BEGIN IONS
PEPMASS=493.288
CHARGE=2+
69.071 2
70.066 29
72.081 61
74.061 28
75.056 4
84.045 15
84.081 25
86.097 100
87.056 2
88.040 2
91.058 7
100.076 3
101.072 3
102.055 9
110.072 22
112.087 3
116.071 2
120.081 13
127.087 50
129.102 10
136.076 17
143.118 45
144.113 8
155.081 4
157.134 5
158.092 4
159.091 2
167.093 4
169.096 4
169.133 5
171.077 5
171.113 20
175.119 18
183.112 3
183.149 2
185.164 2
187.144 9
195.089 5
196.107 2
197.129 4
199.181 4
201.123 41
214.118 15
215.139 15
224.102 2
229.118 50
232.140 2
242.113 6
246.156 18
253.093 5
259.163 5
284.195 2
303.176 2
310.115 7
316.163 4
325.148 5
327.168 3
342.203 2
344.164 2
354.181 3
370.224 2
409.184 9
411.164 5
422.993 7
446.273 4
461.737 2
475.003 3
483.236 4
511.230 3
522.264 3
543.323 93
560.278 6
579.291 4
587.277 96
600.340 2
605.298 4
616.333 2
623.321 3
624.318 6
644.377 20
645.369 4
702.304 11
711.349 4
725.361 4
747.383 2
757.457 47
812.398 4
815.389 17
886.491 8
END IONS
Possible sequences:
#1 VELTPITGR | 0.99
Mods: none | Intensity explained: 50% | Backbone bonds with an ion: 7 of 8
Annotation: {"175.119": "y1", "232.140": "y2", "446.273": "y4", "543.323": "y5", "644.377": "y6", "757.457": "y7", "886.491": "y8", "229.118": "b2", "342.203": "b3", "158.092": "y1-17", "316.163": "y3-17", "370.224": "y7-18(2+)", "201.123": "a2", "187.144": "LT-28 internal", "197.129": "LT-18 internal", "215.139": "LT internal", "70.066": "immonium P", "72.081": "immonium V", "74.061": "immonium T", "84.045": "immonium E-18", "86.097": "immonium L/I", "102.055": "immonium E", "112.087": "immonium R-17"}

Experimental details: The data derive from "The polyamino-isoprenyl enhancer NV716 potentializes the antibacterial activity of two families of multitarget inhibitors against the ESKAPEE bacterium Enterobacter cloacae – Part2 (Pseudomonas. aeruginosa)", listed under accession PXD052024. The sample under study is from Pseudomonas aeruginosa BWHPSA046. Sample details: strain: PAO1; material: total cell lysate; extract: streptavidin enrichment of desthiobiotin-clicked proteins. Digestion protease: trypsin. Instrument | Q Exactive Plus. Where isotope peaks gave a fragment's charge, it was converted to its singly charged m/z.